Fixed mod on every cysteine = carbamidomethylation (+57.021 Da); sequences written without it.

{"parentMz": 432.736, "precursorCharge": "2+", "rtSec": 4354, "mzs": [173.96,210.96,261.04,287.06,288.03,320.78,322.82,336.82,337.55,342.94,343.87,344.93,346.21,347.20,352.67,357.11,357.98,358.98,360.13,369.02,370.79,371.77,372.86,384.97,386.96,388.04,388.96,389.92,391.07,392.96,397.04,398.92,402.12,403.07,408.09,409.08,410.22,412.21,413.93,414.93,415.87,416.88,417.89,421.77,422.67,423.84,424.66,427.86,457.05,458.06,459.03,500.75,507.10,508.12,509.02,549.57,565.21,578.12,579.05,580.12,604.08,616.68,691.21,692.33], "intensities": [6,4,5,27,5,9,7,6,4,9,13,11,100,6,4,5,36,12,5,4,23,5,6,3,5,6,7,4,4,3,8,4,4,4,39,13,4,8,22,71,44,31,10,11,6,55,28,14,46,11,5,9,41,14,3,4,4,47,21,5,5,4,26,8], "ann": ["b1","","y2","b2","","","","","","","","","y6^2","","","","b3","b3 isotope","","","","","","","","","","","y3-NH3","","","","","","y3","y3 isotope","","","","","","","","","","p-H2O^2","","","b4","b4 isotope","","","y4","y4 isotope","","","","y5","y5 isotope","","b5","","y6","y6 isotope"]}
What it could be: {"[+42.0106]-MLAVFNK": "98%"}
Chemical formula: C40H65N9O10S
Calculated monoisotopic mass: 863.4575 Da
Matched intensity: 53%
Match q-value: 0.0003
Observed mass: 863.457 Da
Stretches of unproven order: N6-K7

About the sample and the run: The digest was prepared with trypsin. The technique used to fragment the peptides was CID. The fragment scans are low resolution (about ±0.5 m/z).